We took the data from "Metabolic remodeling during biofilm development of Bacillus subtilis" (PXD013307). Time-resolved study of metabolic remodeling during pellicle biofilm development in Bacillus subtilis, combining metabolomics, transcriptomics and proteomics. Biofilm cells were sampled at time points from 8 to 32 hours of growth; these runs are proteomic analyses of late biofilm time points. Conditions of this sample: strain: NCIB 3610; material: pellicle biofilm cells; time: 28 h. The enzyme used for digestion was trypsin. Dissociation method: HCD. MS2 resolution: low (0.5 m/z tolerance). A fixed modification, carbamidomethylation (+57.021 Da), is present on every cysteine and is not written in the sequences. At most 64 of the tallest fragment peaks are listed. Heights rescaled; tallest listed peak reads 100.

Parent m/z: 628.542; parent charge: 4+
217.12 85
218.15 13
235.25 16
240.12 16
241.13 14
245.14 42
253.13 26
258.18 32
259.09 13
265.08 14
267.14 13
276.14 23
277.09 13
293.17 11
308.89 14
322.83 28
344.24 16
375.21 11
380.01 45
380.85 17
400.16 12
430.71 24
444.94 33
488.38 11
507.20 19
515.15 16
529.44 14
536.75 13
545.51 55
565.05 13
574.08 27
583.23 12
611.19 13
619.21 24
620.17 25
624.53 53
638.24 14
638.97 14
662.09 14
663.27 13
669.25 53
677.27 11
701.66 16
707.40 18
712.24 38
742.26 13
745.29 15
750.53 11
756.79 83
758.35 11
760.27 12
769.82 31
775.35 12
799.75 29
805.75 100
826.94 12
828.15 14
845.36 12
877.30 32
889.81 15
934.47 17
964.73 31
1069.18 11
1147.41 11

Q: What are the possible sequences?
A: {"PFFDHDTNDFEEELRPFVEK": "99%"}

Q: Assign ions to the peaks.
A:
a2: 217.12
b2: 245.14
y2: 276.14
b5++: 322.83
y3: 375.21
b6++: 380.01
b7++: 430.71
y7++: 444.94
b4: 507.20
b9++ or y13-H2O+++: 545.51
y5 or b10++: 619.21
y10++: 638.24
y16+++: 669.25
y11++: 712.24
y18+++: 756.79
y6-NH3: 758.35
y12++: 769.82
y6: 775.35
y19+++: 805.75
y14++: 877.30
y15++: 934.47
b17++: 1069.18

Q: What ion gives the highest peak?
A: m/z 805.75, ion y19+++, the last 19 residues (FFDHDTNDFEEELRPFVEK), charge 3+.

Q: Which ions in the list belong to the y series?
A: y2, y3, y6, y7, y10, y11, y12, y14, y15, y16, y18 and y19.